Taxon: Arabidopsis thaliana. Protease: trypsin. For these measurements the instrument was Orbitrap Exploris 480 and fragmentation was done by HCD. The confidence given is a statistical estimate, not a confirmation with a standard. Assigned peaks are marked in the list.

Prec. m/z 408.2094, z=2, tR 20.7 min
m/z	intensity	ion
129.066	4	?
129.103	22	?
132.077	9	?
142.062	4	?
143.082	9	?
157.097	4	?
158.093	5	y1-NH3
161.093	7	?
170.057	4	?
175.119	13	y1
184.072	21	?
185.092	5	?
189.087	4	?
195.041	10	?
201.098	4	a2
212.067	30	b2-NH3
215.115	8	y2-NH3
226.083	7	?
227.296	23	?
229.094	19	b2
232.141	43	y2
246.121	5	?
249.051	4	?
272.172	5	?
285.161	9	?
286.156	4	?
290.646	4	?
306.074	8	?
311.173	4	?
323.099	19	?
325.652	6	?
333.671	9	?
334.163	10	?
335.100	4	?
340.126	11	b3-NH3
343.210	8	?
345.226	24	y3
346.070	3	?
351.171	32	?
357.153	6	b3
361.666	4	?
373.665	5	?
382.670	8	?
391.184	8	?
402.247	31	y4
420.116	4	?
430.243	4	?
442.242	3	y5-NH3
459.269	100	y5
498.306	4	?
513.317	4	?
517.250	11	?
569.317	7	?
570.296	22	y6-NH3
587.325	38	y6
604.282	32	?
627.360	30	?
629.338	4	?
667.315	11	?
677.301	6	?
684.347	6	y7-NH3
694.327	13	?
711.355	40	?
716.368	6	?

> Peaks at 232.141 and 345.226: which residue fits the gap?
For a gap of 113.085, the match is leucine or isoleucine (L/I), with residue mass 113.084.

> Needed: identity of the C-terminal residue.
Arginine, written R.

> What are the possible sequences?
NNQGGIGR
Confidence in the match: 99%